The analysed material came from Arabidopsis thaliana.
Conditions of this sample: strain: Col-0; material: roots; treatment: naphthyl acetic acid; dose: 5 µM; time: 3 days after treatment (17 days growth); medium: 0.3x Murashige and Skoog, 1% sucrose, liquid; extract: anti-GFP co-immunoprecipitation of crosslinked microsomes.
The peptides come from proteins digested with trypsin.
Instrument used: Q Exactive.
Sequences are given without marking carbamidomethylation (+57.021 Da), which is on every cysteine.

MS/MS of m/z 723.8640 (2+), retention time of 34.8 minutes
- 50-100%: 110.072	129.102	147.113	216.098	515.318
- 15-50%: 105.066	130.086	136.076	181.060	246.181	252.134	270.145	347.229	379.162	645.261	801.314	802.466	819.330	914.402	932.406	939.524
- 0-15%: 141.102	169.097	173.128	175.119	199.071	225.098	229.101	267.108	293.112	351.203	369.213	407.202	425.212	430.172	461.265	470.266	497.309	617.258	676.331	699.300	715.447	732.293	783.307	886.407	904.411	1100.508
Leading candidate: SQYEHSSIPATVK - firm
Formula: C63H99N17O22 | Explained intensity: 89% | Bond coverage: 10 of 12 | Neutral mass: 1445.713 Da
Interpreted peaks:
- imm. H, 110.072
- y1-H2O+, 129.102
- y1-NH3+, 130.086
- imm. Y, 136.076
- int. PA-CO, 141.102
- y1+, 147.113
- int. PA, 169.097
- b2-NH3+, 199.071
- b2+, 216.098
- int. HS, 225.098
- y2+, 246.181
- int. PAT-H2O, 252.134
- int. EH, 267.108
- int. PAT, 270.145
- int. YE, 293.112
- y3+, 347.229
- int. SIPA, 369.213
- b3+, 379.162
- int. HSSI, 425.212
- int. YEH, 430.172
- y9-H2O++, 461.265
- y9++, 470.266
- y5-H2O+, 497.309
- y5+, 515.318
- b5+, 645.261
- b6+, 732.293
- b7-H2O+, 801.314
- y8+, 802.466
- b7+, 819.330
- a8+, 904.411
- b8-H2O+, 914.402
- b8+, 932.406
- y9+, 939.524
- b10+, 1100.508